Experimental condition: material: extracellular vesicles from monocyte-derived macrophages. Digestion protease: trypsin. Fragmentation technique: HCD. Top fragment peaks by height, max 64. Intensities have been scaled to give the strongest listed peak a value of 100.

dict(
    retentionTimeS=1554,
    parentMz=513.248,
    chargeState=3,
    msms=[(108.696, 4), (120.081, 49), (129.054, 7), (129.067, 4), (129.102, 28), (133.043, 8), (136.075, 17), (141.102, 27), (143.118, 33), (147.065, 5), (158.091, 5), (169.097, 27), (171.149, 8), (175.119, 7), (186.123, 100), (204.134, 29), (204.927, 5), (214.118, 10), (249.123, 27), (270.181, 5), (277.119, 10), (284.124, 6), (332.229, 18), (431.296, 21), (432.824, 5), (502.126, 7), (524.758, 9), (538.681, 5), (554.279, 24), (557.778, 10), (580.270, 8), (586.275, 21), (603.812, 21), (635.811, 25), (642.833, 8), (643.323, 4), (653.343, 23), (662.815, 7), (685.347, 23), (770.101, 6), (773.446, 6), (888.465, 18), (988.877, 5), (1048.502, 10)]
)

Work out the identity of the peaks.
204.134 y(2) | 332.229 y(3) | 431.296 y(4) | 773.446 y(7) | 888.465 y(8) | 1048.502 y(9) | 524.758 y(9)++ | 662.815 y(11)++ | 214.118 b(2) | 129.102 y(1)-H2O | 580.270 y(10)-H2O++ | 186.123 a(2) | 249.123 internal-FE-CO | 277.119 internal-FE | 120.081 Imm-F | 133.043 Imm-C(cam)

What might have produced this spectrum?
NVFEC(cam)N(deam)DQVVKGK, probability 0.95

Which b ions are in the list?
b2.

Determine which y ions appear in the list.
y2, y3, y4, y7, y8, y9 and y11.